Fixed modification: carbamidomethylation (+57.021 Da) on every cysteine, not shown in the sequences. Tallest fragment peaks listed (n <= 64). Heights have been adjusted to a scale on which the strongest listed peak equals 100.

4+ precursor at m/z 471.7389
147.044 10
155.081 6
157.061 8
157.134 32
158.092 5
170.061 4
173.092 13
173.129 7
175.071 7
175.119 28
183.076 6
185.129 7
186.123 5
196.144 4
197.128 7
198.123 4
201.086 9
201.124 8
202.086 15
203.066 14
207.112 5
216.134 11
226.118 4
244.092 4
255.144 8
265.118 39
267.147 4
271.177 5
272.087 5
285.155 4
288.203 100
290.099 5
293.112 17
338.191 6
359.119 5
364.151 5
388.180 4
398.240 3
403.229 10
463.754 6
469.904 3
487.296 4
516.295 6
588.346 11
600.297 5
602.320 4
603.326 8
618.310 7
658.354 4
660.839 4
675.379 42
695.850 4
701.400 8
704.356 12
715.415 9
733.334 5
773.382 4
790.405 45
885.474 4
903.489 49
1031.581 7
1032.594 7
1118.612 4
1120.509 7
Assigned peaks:
288.203  y2
903.489  y8
790.405  y7
675.379  y6
265.118  a2
157.134  internal AL-CO
175.119  y1
293.112  b2
203.066  internal SD
173.092  internal EA-CO
704.356  y13++
216.134  internal SK
588.346  y5
403.229  y3
201.086  internal EA
201.124  internal LS
603.326  y11++
157.061  internal SS-H2O
173.129  internal LS-CO
175.071  internal SS
185.129  internal AL
1031.581  y9
338.191  y6++
516.295  y9++
183.076  internal EA-H2O
290.099  internal SDS
271.177  y2-NH3
364.151  b3
272.087  internal SDS-H2O
158.092  y1-NH3
186.123  internal GK
658.354  y6-NH3
198.123  internal SK-H2O
660.839  y12++
885.474  y8-H2O
773.382  y7-NH3
1118.612  y10
388.180  internal DSGK
469.904  y13+++
Suggested sequence: YEALSDSSKLDSGKDLR, 99%
PTMs: none | Elemental formula: C79H130N22O31 | Precursor mass error: -0.4 ppm | Organism: Madurella mycetomatis | Observed mass: 1882.926 Da | Order not shown by the fragments: Y1-E2, G13-K14

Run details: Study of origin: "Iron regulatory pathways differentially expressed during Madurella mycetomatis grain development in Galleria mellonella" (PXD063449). The sample material stems from Madurella mycetomatis. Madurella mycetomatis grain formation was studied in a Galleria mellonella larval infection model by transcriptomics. Recorded for this sample: strain: MM55; material: mycelia; treatment: iron limitation; time: 7 days; medium: iron-deplete yeast nitrogen base with glucose and glutamine, pH 6.5; extract: SDS lysate, FASP tryptic digest. The digesting enzyme was trypsin. MS/MS on Q Exactive, fragmentation by HCD.